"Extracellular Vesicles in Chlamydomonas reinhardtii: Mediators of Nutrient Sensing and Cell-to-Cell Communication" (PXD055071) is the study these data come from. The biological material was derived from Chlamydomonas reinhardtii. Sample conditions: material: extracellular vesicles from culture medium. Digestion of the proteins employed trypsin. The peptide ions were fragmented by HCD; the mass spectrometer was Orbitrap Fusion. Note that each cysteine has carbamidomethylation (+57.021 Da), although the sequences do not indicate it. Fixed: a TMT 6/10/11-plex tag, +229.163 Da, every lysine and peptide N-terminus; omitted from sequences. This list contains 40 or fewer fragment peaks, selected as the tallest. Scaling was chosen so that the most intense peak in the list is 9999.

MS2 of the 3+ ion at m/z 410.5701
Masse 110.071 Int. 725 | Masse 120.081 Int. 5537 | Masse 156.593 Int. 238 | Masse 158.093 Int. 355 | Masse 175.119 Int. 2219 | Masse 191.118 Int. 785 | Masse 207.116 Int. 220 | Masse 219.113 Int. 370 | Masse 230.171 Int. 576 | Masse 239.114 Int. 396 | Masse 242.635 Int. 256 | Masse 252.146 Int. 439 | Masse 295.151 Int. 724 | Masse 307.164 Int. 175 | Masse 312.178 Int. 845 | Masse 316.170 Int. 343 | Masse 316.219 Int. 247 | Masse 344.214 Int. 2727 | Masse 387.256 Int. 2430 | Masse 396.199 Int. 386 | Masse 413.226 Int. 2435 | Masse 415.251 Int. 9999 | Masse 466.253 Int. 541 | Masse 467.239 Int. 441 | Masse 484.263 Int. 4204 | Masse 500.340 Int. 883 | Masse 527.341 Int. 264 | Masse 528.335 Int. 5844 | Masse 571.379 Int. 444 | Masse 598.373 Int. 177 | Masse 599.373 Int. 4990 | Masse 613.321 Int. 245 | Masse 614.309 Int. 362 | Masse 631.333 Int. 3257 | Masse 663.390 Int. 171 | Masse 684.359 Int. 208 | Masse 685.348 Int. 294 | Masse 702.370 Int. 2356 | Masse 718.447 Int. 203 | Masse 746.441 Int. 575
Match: NALAFATHR
P(correct): 99%
Mass error: +0.4 ppm | Intensity explained: 98% | Protein match: asparagine--tRNA ligase (CHLRE_03g193800v5, A0A2K3DYJ4) | Organism: Chlamydomonas reinhardtii
Peak identities: imm(H) 110.07, imm(F) 120.08, y2²⁺ 156.59, y1-NH3 158.09, y1 175.12, internal-AF-CO 191.12, y3²⁺ 207.12, internal-AF 219.11, intact tag 230.17, internal-TH 239.11, y4²⁺ 242.64, y2-NH3 295.15, y5-H2O²⁺ 307.16, y2 312.18, y5²⁺ 316.17, a1 316.22, b1 344.21, a2 387.26, y3-NH3 396.20, y3 413.23, b2 415.25, y4-H2O 466.25, y4-NH3 467.24, y4 484.26, a3 500.34, b3 528.34, a4 571.38, b4 599.37, y5-H2O 613.32, y5-NH3 614.31, y5 631.33, y6-H2O 684.36, y6-NH3 685.35, y6 702.37, a5 718.45, b5 746.44